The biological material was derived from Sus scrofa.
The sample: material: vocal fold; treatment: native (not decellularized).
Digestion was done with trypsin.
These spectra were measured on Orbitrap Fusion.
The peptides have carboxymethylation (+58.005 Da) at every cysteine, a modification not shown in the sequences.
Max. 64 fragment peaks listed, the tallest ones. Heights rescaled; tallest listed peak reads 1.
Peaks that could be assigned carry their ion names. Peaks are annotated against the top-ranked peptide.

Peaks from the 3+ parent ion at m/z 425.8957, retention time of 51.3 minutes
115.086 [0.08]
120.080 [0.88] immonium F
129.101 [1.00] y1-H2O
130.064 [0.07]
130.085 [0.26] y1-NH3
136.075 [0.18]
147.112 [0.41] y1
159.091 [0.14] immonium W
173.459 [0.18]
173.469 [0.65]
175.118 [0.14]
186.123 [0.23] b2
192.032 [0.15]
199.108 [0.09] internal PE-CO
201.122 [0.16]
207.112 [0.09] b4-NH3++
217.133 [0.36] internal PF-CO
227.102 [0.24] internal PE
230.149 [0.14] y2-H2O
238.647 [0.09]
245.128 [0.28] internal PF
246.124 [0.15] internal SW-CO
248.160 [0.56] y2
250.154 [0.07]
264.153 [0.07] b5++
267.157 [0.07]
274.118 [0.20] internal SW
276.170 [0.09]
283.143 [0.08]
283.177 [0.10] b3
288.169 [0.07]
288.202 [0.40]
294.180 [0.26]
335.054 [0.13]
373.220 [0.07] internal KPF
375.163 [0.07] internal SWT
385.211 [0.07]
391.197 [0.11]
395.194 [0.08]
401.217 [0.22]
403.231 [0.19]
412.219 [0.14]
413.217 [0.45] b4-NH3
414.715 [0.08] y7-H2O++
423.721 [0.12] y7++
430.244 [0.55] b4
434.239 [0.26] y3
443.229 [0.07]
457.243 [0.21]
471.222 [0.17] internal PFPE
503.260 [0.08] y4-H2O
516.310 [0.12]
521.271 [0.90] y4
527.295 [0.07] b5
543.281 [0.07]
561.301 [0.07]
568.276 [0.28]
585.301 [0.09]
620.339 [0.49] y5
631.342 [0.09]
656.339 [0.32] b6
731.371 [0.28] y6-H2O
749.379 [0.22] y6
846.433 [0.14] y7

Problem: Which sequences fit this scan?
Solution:
1) GKPFPEVSWTK (99%)
Likely also present: FKDLGEQYFK/3 at m/z 425.55, with b2 (276.170); y2 (294.180); b3 (391.197); y3 (457.243); b5 (561.301); y4 (585.301)